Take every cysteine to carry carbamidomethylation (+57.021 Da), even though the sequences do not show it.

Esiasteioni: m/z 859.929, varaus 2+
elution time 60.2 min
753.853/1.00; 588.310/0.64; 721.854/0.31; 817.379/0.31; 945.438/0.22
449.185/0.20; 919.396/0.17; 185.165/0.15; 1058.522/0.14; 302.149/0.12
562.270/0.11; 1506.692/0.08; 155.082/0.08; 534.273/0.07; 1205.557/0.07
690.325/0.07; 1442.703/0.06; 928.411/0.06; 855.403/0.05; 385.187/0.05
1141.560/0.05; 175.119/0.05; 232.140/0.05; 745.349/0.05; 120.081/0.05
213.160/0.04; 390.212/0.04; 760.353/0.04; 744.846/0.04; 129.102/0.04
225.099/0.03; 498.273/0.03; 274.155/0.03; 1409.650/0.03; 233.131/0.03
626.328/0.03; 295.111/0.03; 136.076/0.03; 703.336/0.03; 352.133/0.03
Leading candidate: VIPGFM[+15.9949]IQGGDPTGTGR 99%
Share of listed intensity explained: 88%
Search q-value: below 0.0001
Neutral mass: 1717.843 Da
Residues whose order the peaks leave open: V1-I2, G4-F5, P12-T13, G14-T15
Peak identities: y15++ = 753.853, y6 = 588.310, y15-CH4SO++ = 721.854, y9 = 817.379, y10 = 945.438, int. PGFM[+15.9949] = 449.185, a2 = 185.165, y11 = 1058.522, int. PGF = 302.149, int. PGFM[+15.9949]I = 562.270, y15 = 1506.692, int. PG = 155.082, y12 = 1205.557, int. PGFM[+15.9949]IQ = 690.325, y15-CH4SO = 1442.703, y10-NH3 = 928.411, y12-CH4SO = 1141.560, y1 = 175.119, y2 = 232.140, y15-H2O++ M+1 = 745.349, F immonium = 120.081, b2 = 213.160, y4 = 390.212, y8 = 760.353, y15-H2O++ = 744.846, y14 = 1409.650, int. FM[+15.9949] = 295.111, y7 = 703.336, int. GFM[+15.9949] = 352.133

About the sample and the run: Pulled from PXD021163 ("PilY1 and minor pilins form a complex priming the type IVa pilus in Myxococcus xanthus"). The sample is from Myxococcus xanthus DK 1622. Recorded for this sample: strain: DK1622 derivative. Protease: trypsin. The experiment used Q Exactive as its mass spectrometer.